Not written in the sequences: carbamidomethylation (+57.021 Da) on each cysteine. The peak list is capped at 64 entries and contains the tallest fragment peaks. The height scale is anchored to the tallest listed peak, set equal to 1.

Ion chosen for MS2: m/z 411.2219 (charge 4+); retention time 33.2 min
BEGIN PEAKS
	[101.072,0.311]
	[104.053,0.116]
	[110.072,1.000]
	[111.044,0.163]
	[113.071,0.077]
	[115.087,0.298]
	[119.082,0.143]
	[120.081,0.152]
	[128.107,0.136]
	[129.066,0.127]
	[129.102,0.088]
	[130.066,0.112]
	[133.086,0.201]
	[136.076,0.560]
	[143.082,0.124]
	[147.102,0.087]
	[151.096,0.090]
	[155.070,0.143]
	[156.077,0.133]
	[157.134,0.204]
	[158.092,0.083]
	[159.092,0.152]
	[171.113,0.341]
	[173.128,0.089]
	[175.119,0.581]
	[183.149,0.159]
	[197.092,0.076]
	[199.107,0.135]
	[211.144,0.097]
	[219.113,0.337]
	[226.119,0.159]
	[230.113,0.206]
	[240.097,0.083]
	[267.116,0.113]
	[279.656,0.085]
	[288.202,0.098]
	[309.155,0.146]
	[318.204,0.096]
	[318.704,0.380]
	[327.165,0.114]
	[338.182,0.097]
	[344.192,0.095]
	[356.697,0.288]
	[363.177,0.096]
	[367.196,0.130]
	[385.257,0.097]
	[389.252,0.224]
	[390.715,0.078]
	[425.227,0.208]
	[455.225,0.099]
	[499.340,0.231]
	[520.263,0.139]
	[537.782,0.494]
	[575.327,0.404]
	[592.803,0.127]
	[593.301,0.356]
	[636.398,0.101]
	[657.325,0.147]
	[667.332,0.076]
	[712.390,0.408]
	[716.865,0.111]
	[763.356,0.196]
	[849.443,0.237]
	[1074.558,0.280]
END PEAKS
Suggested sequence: LPTQQPQHHWTLR
ID confidence: confident
Also possible: -
PTMs: none
Elemental formula: C74H112N24O19
Monoisotopic mass: 1640.8536 Da
Precursor error: +3.0 ppm
Intensity explained: 56%
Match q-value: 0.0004
Taxon: Chlamydomonas reinhardtii
Interpreted peaks:
* 101.072 = immonium Q
* 110.072 = immonium H
* 158.092 = y(1)-NH3
* 159.092 = immonium W
* 171.113 = internal PT-CO
* 175.119 = y(1)
* 183.149 = a(2)
* 199.107 = internal PT
* 211.144 = b(2)
* 226.119 = internal QP
* 230.113 = internal TQ
* 279.656 = y(4)-NH3 2+
* 288.202 = y(2)
* 309.155 = internal PTQ-H2O
* 327.165 = internal PTQ
* 356.697 = y(5) 2+
* 363.177 = internal PQH
* 389.252 = y(3)
* 425.227 = y(6) 2+
* 455.225 = internal PTQQ
* 537.782 = y(8) 2+
* 575.327 = y(4)
* 592.803 = y(9)-H2O 2+
* 593.301 = y(9)-NH3 2+
* 657.325 = y(10)-NH3 2+
* 712.390 = y(5)
* 849.443 = y(6)
* 1074.558 = y(8)

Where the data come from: Organism(s): Chlamydomonas reinhardtii. Recorded for this sample: strain: 21gr (CC-1690, mt+); genotype: wild type; material: cilia. Digestion: trypsin. MS2 spectra: HCD, acquired on Q Exactive HF.